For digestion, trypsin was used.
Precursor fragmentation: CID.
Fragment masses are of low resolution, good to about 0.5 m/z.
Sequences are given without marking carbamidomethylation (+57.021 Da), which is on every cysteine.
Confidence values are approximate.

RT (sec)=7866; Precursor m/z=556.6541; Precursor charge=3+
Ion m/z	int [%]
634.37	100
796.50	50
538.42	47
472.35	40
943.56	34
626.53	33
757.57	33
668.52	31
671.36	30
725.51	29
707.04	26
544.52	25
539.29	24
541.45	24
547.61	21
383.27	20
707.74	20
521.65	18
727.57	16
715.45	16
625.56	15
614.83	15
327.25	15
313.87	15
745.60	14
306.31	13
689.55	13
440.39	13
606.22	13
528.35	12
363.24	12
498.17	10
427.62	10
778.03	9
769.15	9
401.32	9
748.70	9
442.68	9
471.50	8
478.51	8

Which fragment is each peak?
327.25: y3
440.39: y4
668.52: y6
796.50: y7
943.56: y8
472.35: y8²⁺
634.37: y11²⁺
727.57: y13²⁺
778.03: y14²⁺
401.32: b4
626.53: b6
725.51: b7
363.24: b7²⁺
614.83: b11²⁺
671.36: b12²⁺
707.04: b13²⁺
757.57: b14²⁺
625.56: y11-H2O²⁺
769.15: y14-H2O²⁺
383.27: b4-H2O
748.70: b14-H2O²⁺

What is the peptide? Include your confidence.
1) ITSVPQVFQDILATK[Label:13C(6)15N(2)], 99%

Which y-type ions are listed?
y3, y4, y6, y7, y8, y11, y13 and y14.

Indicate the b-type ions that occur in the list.
b4, b6, b7, b11, b12, b13 and b14.

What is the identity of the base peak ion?
m/z 634.37 is identified as y11²⁺, representing the last 11 residues (PQVFQDILATK), charge 2+.